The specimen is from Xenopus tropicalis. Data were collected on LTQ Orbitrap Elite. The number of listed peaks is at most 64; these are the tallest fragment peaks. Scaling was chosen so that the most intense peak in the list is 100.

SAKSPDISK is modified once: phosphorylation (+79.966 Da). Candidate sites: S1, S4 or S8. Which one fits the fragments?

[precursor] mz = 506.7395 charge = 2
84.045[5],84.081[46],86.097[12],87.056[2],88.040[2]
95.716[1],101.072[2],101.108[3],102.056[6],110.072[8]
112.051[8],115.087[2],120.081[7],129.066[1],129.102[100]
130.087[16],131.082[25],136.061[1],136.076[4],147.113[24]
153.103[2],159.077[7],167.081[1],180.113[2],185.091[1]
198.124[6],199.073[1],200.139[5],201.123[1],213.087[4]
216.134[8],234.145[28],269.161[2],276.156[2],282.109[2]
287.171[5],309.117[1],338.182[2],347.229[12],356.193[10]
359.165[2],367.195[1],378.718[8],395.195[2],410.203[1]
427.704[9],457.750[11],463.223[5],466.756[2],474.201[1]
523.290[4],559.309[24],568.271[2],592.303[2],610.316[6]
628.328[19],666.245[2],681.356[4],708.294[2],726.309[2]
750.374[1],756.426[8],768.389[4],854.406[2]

b2 at 159.077, y7++ at 427.704 and y8++ at 463.223 will fit S4 but will not fit S1. Putting the modification on S4 matches y2 at 234.145, y3 at 347.229 and y5 at 559.309; putting it on S8 does not. Site = S4; peptide = SAKS(ph)PDISK.

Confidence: secure
Assignments: y1 (147.113); y2 (234.145); y3 (347.229); y5 (559.309); y6 (726.309); y7 (854.406); y7++ (427.704); y8++ (463.223); b2 (159.077); b3 (287.171); b6 (666.245); y1-H2O (129.102); y1-NH3 (130.087); y2-H2O (216.134); y6-H3PO4 (628.328); y6-H2O (708.294); y7-H3PO4 (756.426); y7-H3PO4++ (378.718); b3-H2O (269.161); b4-H3PO4 (356.193); b6-H3PO4 (568.271); b7-H3PO4 (681.356); b8-H3PO4 (768.389); a2 (131.082); prec-H3PO4++ (457.750); internal-PD-CO (185.091); internal-AK (200.139); internal-IS (201.123); internal-PD (213.087); immonium K-NH3 (84.081); immonium L/I (86.097); immonium D (88.040); immonium K (101.108)